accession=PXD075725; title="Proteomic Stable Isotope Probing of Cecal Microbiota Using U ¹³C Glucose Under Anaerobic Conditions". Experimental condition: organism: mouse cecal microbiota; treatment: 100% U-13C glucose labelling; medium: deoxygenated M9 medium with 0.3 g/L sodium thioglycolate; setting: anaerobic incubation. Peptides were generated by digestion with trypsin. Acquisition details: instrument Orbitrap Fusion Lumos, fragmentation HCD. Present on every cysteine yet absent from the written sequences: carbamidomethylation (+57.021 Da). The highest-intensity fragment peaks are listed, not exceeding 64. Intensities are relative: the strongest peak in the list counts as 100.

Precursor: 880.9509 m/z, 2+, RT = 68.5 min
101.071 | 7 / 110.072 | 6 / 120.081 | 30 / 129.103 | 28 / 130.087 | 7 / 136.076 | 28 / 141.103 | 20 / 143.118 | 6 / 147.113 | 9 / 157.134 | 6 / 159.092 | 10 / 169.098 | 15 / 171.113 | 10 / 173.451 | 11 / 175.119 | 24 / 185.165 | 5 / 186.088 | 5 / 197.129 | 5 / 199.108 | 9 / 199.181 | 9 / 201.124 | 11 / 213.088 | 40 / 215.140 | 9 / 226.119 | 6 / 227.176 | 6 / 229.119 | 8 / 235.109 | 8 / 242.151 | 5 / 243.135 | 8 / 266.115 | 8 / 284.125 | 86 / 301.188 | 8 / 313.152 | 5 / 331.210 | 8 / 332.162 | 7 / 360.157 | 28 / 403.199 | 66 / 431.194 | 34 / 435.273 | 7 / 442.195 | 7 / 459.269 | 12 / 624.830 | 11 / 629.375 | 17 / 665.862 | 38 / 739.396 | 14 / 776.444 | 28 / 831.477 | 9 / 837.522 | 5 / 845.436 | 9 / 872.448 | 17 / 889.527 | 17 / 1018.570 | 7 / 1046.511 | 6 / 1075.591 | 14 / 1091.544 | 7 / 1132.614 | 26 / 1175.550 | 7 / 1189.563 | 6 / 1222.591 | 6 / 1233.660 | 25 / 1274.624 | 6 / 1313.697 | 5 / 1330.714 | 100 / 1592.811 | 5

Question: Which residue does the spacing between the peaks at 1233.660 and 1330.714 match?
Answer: Between the peaks lies a gap of 97.054, matching proline (P), for which the residue mass is 97.053.

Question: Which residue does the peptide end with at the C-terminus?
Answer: It is arginine (R).

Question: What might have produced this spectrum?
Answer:
  APDFPTGGEIFGIQGVR | 99%

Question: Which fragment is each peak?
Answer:
1330.714,y13+
284.125,b3+
403.199,a4+
213.088,PD internal
665.862,y13++
431.194,b4+
120.081,immonium F
776.444,y7+
360.157,PDF internal
1132.614,y11+
1233.660,y12+
175.119,y1+
141.103,a2+
629.375,y6+
889.527,y8+
872.448,precursor-NH3++
169.098,b2+
739.396,y14++
1075.591,y10+
459.269,y4+
171.113,GI internal
215.140,EI-CO internal
845.436,y16++
199.108,PT internal
266.115,b3-H2O+
243.135,EI internal
331.210,y3+
101.071,immonium Q
442.195,PTGGE internal
1018.570,y9+
143.118,GI-CO internal
1189.563,b12+
1313.697,y13-NH3+
313.152,PTGG internal
186.088,QG internal
1592.811,y15+
242.151,IQ internal

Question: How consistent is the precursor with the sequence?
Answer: Calculated m/z 880.9519 implies an error of -1.2 ppm.

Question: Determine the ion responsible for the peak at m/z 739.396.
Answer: Ion: y14++. m/z: 739.396. Corresponds to the last 14 residues (FPTGGEIFGIQGVR), charge 2+.

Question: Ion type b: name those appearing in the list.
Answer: b2, b3, b4 and b12.